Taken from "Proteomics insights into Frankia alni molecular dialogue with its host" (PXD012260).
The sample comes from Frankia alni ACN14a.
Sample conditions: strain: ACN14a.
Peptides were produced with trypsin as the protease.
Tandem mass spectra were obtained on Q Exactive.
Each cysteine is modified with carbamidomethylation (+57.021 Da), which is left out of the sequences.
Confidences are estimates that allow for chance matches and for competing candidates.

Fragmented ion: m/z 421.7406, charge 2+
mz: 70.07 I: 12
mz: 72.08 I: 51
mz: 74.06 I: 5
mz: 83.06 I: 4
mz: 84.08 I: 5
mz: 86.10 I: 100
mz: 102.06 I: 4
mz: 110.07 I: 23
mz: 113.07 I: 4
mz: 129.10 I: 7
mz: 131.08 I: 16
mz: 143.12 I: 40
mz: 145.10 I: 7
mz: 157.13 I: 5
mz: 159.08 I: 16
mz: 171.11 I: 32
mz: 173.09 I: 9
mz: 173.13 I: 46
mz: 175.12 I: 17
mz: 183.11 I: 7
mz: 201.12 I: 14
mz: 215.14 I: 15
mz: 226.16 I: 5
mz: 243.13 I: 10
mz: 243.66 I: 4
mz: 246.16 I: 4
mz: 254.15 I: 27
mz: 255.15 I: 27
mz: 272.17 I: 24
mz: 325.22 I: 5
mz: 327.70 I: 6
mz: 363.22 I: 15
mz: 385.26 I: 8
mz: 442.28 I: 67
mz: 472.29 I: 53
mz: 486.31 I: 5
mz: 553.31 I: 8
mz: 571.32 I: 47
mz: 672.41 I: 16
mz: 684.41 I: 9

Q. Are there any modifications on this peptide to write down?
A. Nope.

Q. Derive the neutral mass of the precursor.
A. The calculation (m/z − 1.00728) × 2 returns 841.467 Da.

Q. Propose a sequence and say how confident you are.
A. ASLEGLPR
Chance of being right: 0.99

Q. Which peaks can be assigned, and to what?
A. P immonium 70.07, L/I immonium 86.10, E immonium 102.06, a2 131.08, int GL-CO 143.12, b2 159.08, int GL 171.11, int SL-CO 173.13, y1 175.12, int SL-H2O 183.11, int SL 201.12, int LE-CO 215.14, int LE 243.13, b3-H2O 254.15, y2-NH3 255.15, y2 272.17, y3 385.26, y4 442.28, y5-H2O 553.31, y6 684.41

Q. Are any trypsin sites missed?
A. None.

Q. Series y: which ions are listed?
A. y1, y2, y3, y4 and y6.

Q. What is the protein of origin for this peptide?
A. Polysaccharide chain length determinant N-terminal domain-containing protein (FRAAL6249, Q0RCF3), residues 349 to 356.

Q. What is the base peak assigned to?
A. At m/z 86.10 the ion is L/I immonium, which denotes the immonium ion of leucine or isoleucine.